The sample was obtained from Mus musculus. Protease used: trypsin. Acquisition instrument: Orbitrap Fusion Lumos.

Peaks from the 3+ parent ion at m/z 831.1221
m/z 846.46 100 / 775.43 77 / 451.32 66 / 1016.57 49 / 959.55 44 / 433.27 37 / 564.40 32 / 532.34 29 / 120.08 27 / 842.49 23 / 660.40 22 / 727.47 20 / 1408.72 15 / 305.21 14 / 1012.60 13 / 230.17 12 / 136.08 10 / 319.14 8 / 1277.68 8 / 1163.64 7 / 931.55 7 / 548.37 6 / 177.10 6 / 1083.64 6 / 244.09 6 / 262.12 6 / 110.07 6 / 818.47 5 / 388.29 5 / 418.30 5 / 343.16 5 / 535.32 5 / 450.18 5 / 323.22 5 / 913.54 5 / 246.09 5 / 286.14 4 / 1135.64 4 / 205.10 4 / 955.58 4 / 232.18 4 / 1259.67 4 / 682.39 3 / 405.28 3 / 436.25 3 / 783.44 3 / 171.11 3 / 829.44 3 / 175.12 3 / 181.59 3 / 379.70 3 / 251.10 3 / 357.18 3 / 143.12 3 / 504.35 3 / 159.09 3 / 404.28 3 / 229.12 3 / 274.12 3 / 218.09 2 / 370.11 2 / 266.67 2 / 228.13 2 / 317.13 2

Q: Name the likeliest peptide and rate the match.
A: [TMTpro]-QVQDAIGFNMAGLDYLK[TMTpro] - 99%

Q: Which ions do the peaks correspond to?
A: b5 at 846.46, b4 at 775.43, y1 at 451.32, b7 at 1016.57, b6 at 959.55, b1 at 433.27, y2 at 564.40, b2 at 532.34, imm. F at 120.08, y4 at 842.49, b3 at 660.40, y3 at 727.47, b10 at 1408.72, whole tag at 305.21, y6 at 1012.60, imm. Y at 136.08, internal GFN at 319.14, b9 at 1277.68, b8 at 1163.64, a6 at 931.55, internal GF-CO at 177.10, y7 at 1083.64, internal QD at 244.09, internal FN at 262.12, a5 at 818.47, internal VQD at 343.16, internal GFNM at 450.18, internal NM at 246.09, internal GLD at 286.14, a8 at 1135.64, internal GF at 205.10, y5 at 955.58, b9-H2O at 1259.67, a1 at 405.28, internal IG at 171.11, b5-NH3 at 829.44, internal DAIG at 357.18, internal IG-CO at 143.12, a2 at 504.35, internal LD at 229.12, internal NM-CO at 218.09, internal VQ at 228.13, internal NMA at 317.13